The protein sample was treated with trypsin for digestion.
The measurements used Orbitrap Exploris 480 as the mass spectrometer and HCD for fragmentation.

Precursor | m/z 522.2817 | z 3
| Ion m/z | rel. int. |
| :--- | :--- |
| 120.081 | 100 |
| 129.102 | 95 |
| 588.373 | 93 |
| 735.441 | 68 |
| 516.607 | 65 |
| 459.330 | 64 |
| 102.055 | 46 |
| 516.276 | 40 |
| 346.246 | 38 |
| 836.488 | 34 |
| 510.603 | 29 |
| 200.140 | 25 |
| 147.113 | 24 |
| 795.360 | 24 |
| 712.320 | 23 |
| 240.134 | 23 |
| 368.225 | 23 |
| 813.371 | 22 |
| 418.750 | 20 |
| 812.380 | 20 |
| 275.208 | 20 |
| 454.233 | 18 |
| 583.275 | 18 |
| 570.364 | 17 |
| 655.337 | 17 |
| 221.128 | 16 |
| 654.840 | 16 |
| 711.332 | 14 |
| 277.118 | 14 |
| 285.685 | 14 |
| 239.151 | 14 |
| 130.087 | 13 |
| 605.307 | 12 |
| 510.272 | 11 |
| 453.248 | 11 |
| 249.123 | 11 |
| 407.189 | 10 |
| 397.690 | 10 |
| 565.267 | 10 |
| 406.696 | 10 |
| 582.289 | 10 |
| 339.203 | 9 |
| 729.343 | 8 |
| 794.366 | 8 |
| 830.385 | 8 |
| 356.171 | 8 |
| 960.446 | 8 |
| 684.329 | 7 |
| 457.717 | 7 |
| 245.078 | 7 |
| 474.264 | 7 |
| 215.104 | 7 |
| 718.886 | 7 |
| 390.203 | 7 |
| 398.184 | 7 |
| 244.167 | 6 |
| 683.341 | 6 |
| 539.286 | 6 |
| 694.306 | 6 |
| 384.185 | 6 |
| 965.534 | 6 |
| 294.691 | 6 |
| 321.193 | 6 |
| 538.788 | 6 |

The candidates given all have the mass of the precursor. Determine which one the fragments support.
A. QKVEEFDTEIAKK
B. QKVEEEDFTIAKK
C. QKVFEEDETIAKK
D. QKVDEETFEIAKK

D (QKVDEETFEIAKK). Matched b and y fragment ions: 9 for A, 7 for B, 7 for C and 16 for D.

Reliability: confident
Peaks accounted for: 120.081 b2-H2O++, 129.102 y1-H2O, 588.373 y5, 735.441 y6, 516.607 prec-NH3+++, 459.330 y4, 102.055 E immonium, 516.276 prec-H2O+++, 346.246 y3, 836.488 y7, 200.140 internal-AK, 147.113 y1, 712.320 b6-NH3, 240.134 b2-NH3, 368.225 y6++, 813.371 b7-NH3, 418.750 y7++, 812.380 b7-H2O, 275.208 y2, 454.233 b4-NH3, 583.275 b5-NH3, 570.364 y5-H2O, 655.337 y11++ 13C, 221.128 internal-TF-CO, 654.840 y11++, 711.332 b6-H2O, 277.118 internal-FE, 285.685 y5-H2O++, 239.151 b2-H2O, 130.087 y1-NH3, 605.307 y10++, 453.248 b4-H2O, 249.123 internal-TF, 407.189 b7-NH3++, 406.696 b7-H2O++, 582.289 b5-H2O, 339.203 b3-NH3, 729.343 b6, 830.385 b7, 356.171 b6-H2O++, 245.078 internal-DE, 474.264 y8-H2O++, 215.104 internal-VD, 718.886 y12++, 390.203 internal-FEI, 539.286 y9-H2O++ 13C, 965.534 y8, 294.691 y5++, 538.788 y9-H2O++